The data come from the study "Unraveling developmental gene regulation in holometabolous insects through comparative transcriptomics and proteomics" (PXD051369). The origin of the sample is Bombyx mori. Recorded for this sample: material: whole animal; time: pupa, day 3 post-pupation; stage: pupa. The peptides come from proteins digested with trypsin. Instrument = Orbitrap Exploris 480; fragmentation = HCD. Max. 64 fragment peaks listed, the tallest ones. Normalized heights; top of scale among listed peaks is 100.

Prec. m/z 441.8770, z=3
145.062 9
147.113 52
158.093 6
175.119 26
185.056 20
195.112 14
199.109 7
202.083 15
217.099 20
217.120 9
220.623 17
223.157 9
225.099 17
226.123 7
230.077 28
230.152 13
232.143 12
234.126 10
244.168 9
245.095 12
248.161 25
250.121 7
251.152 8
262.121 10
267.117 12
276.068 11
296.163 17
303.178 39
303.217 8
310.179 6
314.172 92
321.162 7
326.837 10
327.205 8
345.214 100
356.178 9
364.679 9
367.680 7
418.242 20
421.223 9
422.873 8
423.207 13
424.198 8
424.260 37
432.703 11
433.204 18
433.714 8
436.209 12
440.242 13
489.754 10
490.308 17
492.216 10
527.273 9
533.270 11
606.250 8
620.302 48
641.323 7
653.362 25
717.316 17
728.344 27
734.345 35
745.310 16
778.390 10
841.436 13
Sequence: GSNSHLSNSHAGR
Estimated confidence: 0.99
Runners-up: none close
Mods: none | Calculated mass: 1322.6076 Da | Precursor error: +1.2 ppm | Cleavages seen: 12 of 12 | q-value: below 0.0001 | Organism: Bombyx mori | Residues the ladder does not order: none
Interpreted peaks: 303.18 is y3; 728.34 is y7; 175.12 is y1; 220.62 is y4++; 841.44 is y8; 440.24 is y4; 423.21 is y4-NH3; 436.21 is p-NH3+++; 232.14 is y2; 533.27 is y10++; 489.75 is y9++; 364.68 is y7++; 145.06 is b2; 421.22 is y8++; 527.27 is y5; 422.87 is y12+++; 321.16 is y6++; 641.32 is y6; 158.09 is y1-NH3